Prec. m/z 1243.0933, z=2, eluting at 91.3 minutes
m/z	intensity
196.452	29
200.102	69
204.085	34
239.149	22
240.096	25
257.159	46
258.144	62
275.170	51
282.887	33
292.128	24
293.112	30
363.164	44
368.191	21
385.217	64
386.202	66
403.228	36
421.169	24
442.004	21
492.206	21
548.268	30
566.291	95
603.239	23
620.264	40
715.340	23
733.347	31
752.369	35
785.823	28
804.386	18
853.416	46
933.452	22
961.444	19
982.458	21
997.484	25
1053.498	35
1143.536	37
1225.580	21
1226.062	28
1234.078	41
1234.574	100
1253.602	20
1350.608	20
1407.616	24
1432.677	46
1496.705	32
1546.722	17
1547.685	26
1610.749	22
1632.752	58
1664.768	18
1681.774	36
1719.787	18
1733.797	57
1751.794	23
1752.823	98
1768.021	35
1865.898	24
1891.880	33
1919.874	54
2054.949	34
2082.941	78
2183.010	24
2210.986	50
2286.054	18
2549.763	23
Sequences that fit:
* AQYEQIAANSRAEAETWYQQK, 99%
Error: +2.0 ppm | Explained intensity: 78% | Backbone bonds with an ion: 15 of 20 | Protein: Keratin 5 (LOC115584555, A0A671UA90) | Location: 332-352 | Neutral mass: 2484.172 Da
What each peak is:
200.102 → b2
257.159 → y2-H2O
258.144 → y2-NH3
275.170 → y2
292.128 → int. QY
293.112 → int. YE
363.164 → b3
385.217 → y3-H2O
386.202 → y3-NH3
403.228 → y3
421.169 → int. QYE
492.206 → b4
566.291 → y4
603.239 → b5-NH3
620.264 → b5
715.340 → b6-H2O
733.347 → b6
752.369 → y5
804.386 → b7
853.416 → y6
933.452 → y16++
982.458 → y7
997.484 → y17++
1053.498 → y8
1143.536 → y19++
1234.078 → p-H2O++
1234.574 → p-NH3++
1432.677 → b13
1496.705 → y12
1610.749 → y13
1632.752 → b15
1664.768 → y14-NH3
1681.774 → y14
1733.797 → b16
1752.823 → y15
1865.898 → y16
1891.880 → a17
1919.874 → b17
2054.949 → a18
2082.941 → b18
2183.010 → a19
2210.986 → b19
2286.054 → y19

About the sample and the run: Organism: Sparus aurata. Sample conditions: material: skin mucus; treatment: hypoxia. Enzyme: trypsin. Recorded on Q Exactive.